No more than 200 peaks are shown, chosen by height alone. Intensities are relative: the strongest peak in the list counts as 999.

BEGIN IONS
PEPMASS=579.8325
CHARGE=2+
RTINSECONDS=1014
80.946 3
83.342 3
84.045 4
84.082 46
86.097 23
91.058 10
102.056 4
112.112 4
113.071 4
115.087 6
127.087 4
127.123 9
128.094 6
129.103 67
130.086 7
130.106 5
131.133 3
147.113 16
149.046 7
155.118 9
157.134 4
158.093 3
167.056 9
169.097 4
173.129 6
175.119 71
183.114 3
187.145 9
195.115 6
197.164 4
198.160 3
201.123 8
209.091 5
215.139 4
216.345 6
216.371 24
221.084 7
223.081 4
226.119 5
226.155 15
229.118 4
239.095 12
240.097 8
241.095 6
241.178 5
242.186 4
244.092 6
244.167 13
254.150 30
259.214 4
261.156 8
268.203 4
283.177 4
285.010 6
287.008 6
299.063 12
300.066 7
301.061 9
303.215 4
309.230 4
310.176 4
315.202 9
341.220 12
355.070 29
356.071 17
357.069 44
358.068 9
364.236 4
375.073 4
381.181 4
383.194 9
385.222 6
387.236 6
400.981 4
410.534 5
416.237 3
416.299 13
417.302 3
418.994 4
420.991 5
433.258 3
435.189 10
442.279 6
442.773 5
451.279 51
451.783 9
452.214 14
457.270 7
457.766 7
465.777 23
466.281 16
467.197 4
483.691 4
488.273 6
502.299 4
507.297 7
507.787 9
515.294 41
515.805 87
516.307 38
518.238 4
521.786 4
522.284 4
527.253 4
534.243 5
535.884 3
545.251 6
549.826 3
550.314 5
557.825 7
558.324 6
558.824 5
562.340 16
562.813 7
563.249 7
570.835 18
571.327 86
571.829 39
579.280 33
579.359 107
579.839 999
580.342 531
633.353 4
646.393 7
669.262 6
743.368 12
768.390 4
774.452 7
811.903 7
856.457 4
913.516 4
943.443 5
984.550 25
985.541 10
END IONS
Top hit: VERQTELKR
Certainty: secure
Mods: none; Mass error: -1.1 ppm; Bonds covered: 6 of 8; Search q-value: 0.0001; Source protein: Polyadenylate-binding protein 1 (Pabpc1, P29341); Organism: Mus musculus; Neutral mass: 1157.650 Da; Residues the ladder does not order: V1-E2, T5-E6
Fragment matches: 84.045 imm(E-H2O), 84.082 imm(K-NH3), 86.097 imm(L/I), 102.056 imm(E), 158.093 y1-NH3, 175.119 y1, 201.123 a2, 229.118 b2, 303.215 y2, 385.222 b3, 416.299 y3, 417.302 y3 isotope, 457.270 y7-NH3²⁺, 465.777 y7²⁺, 466.281 y7²⁺ isotope, 521.786 y8-NH3²⁺, 522.284 y8-NH3²⁺ isotope, 570.835 p-H2O²⁺, 571.327 p-NH3²⁺, 571.829 p-NH3²⁺ isotope, 579.839 p²⁺, 580.342 p²⁺ isotope, 646.393 y5, 743.368 b6, 774.452 y6, 856.457 b7, 913.516 y7-NH3, 984.550 b8

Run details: Derived from Mus musculus. Recorded for this sample: strain: NRAS-mutated mouse melanoma cells; material: cultured melanoma cells; medium: HAM F-12 with 10% fetal bovine serum; extract: anti-ARAF immunoprecipitation, on-bead tryptic digest. The peptides result from digestion with trypsin. Tandem mass spectra were obtained on Q Exactive HF-X by means of HCD fragmentation.